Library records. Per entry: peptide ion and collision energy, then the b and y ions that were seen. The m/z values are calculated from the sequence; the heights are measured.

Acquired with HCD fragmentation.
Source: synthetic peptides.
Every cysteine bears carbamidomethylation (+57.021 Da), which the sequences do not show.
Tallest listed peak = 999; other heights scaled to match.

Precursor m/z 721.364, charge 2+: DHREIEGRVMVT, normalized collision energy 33
110.071|15 (H immonium)
120.066|11 (y_1)
219.134|7 (y_2)
253.093|26 (b_2)
350.174|2 (y_3)
409.194|9 (b_3)
497.247|16 (b_8^2+)
546.781|8 (b_9^2+)
595.322|24 (y_10^2+)
612.301|16 (b_10^2+)
661.835|25 (b_11^2+)
662.365|97 (y_6)
663.851|999 (y_11^2+)
780.363|12 (b_6)
791.408|8 (y_7)
904.492|13 (y_8)
993.486|5 (b_8)
1033.535|23 (y_9)

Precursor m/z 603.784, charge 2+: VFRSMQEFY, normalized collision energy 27
182.081|446 (y_1)
247.144|28 (b_2)
329.150|295 (y_2)
375.192|57 (b_6^2+)
403.245|40 (b_3)
439.713|214 (b_7^2+)
458.192|11 (y_3)
513.247|41 (b_8^2+)
586.251|14 (y_4)
621.318|81 (b_5)
749.376|264 (b_6)
878.419|999 (b_7)
960.424|80 (y_7)
1025.487|436 (b_8)
1107.493|25 (y_8)

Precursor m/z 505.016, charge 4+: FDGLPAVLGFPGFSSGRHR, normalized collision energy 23
175.119|45 (y_1)
334.174|108 (y_9^3+)
433.208|54 (b_4)
439.899|72 (y_12^3+)
500.757|621 (y_9^2+)
528.951|43 (y_15^3+)
574.291|173 (y_10^2+)
601.298|166 (b_6)
602.802|999 (y_11^2+)
659.344|415 (y_12^2+)
700.366|283 (b_7)
708.878|62 (y_13^2+)
744.397|42 (y_14^2+)
870.472|77 (b_9)